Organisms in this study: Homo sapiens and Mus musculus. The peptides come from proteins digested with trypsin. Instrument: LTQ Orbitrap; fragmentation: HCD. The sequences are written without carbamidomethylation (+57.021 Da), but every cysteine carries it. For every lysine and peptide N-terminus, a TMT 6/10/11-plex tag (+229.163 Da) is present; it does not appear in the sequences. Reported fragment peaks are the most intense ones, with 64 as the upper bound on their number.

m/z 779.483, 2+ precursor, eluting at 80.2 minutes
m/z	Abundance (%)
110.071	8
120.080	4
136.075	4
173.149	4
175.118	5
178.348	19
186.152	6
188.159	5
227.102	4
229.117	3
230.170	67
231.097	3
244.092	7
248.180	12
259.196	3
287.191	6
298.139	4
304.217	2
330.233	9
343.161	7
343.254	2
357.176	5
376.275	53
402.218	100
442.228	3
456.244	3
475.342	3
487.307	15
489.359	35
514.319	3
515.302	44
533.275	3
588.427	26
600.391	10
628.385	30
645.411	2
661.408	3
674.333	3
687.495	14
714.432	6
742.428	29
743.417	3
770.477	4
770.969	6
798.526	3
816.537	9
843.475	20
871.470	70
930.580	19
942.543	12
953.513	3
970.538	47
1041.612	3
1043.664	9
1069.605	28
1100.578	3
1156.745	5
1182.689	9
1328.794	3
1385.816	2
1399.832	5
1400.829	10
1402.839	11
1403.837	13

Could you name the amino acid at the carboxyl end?
K = lysine.

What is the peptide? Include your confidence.
GDIINEVVLK
ID confidence: 99%

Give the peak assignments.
{"229.117": "int(DI)", "230.170": "intact tag", "244.092": "int(NE)", "259.196": "a1", "287.191": "b1", "343.161": "int(NEV)", "357.176": "int(INE)", "376.275": "y1", "402.218": "b2", "442.228": "int(NEVV)", "456.244": "int(DIIN)", "487.307": "a3", "489.359": "y2", "515.302": "b3", "588.427": "y3", "600.391": "a4", "628.385": "b4", "687.495": "y4", "714.432": "a5", "742.428": "b5", "770.477": "p-H2O^2", "770.969": "p-NH3^2", "798.526": "y5-H2O", "816.537": "y5", "843.475": "a6", "871.470": "b6", "930.580": "y6", "942.543": "a7", "953.513": "b7-NH3", "970.538": "b7", "1041.612": "a8", "1043.664": "y7", "1069.605": "b8", "1156.745": "y8", "1182.689": "b9"}

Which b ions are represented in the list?
b1, b2, b3, b4, b5, b6, b7, b8 and b9.

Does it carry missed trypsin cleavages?
Zero missed sites.